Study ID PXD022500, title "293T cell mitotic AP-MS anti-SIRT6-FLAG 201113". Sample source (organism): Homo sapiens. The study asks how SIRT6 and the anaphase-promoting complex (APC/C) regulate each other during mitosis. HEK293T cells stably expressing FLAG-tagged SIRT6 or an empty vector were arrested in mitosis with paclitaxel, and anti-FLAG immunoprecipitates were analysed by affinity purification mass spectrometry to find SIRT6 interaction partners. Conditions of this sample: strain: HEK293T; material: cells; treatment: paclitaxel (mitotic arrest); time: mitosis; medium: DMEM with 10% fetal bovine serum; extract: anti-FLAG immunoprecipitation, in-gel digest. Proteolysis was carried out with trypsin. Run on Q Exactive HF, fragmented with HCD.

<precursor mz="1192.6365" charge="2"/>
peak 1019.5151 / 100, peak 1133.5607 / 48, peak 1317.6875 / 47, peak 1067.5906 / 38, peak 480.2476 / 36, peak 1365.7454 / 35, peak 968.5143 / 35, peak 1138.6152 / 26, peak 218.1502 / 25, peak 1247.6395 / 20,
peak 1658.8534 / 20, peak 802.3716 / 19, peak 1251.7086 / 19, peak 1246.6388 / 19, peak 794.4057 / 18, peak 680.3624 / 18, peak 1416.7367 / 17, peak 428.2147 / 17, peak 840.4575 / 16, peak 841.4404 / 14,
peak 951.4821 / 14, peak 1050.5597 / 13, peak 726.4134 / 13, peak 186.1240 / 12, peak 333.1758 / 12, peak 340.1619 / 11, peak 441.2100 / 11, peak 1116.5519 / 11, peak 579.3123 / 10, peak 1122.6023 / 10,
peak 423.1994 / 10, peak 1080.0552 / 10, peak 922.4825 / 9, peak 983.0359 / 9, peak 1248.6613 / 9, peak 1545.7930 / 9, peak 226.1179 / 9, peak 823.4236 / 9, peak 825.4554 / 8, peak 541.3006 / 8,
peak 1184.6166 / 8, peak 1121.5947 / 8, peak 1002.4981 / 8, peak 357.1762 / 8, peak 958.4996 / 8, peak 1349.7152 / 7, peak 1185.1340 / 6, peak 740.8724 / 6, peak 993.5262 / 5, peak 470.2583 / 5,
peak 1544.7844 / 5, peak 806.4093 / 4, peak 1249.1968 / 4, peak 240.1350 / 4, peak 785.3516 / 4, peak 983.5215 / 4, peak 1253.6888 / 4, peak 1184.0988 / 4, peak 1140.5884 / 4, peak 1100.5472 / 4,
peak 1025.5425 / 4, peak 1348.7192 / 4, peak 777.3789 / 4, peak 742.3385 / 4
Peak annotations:
- 218.1502: y2+
- 333.1758: y3+
- 480.2476: y4+
- 579.3123: y5+
- 680.3624: y6+
- 794.4057: y7+
- 1019.5151: y9+
- 1133.5607: y10+
- 1246.6388: y11+
- 1317.6875: y12+
- 1416.7367: y13+
- 1544.7844: y14+
- 1658.8534: y15+
- 922.4825: y16++
- 993.5262: y18++
- 470.2583: b5+
- 541.3006: b6+
- 726.4134: b7+
- 840.4575: b8+
- 968.5143: b9+
- 1067.5906: b10+
- 1138.6152: b11+
- 1251.7086: b12+
- 1365.7454: b13+
- 777.3789: y7-NH3+
- 1002.4981: y9-NH3+
- 823.4236: b8-NH3+
- 951.4821: b9-NH3+
- 1050.5597: b10-NH3+
- 1121.5947: b11-NH3+
- 1348.7192: b13-NH3+
- 1184.0988: parent-NH3++
- 226.1179: int PQ
- 340.1619: int NPQ
- 357.1762: int IGDA
- 441.2100: int PQNT
- 1122.6023: b11-NH3+ isotope
- 1247.6395: y11+ isotope
Peptide: LIGDAAK[+57.0215]NQVALNPQNTVFDAK
P(correct): 90%
Monoisotopic mass: 2383.2496 Da
Precursor error: +3.7 ppm
Bonds covered: 16 of 21